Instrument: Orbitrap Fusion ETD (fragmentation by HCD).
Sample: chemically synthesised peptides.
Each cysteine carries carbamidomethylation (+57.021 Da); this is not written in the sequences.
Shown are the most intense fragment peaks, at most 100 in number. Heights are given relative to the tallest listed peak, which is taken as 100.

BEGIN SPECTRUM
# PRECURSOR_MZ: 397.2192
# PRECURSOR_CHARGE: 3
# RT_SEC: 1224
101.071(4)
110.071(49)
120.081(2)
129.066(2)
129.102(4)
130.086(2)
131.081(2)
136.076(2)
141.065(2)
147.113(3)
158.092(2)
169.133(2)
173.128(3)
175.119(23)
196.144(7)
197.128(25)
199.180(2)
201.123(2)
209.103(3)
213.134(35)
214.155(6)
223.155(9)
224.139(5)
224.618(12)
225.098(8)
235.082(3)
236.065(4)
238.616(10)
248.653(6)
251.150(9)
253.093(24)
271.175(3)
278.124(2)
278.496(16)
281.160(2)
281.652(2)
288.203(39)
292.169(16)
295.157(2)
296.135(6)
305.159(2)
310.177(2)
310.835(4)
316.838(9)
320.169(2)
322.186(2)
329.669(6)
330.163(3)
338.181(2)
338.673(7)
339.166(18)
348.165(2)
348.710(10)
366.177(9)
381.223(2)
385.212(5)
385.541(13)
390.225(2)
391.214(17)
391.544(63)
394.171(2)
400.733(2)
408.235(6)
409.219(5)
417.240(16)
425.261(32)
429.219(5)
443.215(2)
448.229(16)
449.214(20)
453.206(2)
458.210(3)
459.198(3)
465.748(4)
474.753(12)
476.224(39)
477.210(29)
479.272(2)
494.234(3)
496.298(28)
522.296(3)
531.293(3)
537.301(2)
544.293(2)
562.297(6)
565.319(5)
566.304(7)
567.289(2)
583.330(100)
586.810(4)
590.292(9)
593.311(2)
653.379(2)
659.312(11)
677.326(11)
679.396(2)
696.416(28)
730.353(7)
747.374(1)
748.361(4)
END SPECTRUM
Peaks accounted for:
* 101.07 = a1
* 110.07 = imm H
* 158.09 = y1-17
* 173.13 = int IS-28
* 175.12 = y1
* 201.12 = int IS
* 209.10 = int AH
* 213.13 = y3^2
* 214.16 = a2
* 223.16 = int HI-28
* 224.14 = b2-18
* 225.10 = int DH-28
* 238.62 = b4-18^2
* 248.65 = y4^2
* 251.15 = int HI
* 253.09 = int DH
* 271.18 = y2-17
* 278.12 = int SAH-18
* 278.50 = y7^3
* 288.20 = y2
* 292.17 = y5^2
* 295.16 = b5-18^2
* 296.14 = int SAH
* 316.84 = y8^3
* 320.17 = int HIS-18
* 322.19 = int AHL
* 338.18 = int HIS
* 338.67 = b6-18^2
* 339.17 = b3-18
* 348.71 = y6^2
* 366.18 = int LDH
* 391.21 = precursor-18^3
* 391.54 = precursor-17^3
* 408.24 = y3-17
* 409.22 = int HISA
* 417.24 = y7^2
* 425.26 = y3
* 443.22 = b8-17^2
* 453.21 = int DHIS
* 465.75 = y8-18^2
* 474.75 = y8^2
* 476.22 = b4-18
* 477.21 = b4-17
* 479.27 = y4-17
* 494.23 = b4
* 496.30 = y4
* 522.30 = y9-18^2
* 531.29 = y9^2
* 565.32 = y5-18
* 566.30 = y5-17
* 583.33 = y5
* 590.29 = b5-17
* 677.33 = b6-17
* 696.42 = y6
* 747.37 = b7-18
* 748.36 = b7-17
Top candidate: QLDHISAHLR - very strong, 99%
Modified residues: none | Precursor error: -0.5 ppm | Bonds covered: 9 of 9 | Precursor neutral mass: 1188.636 Da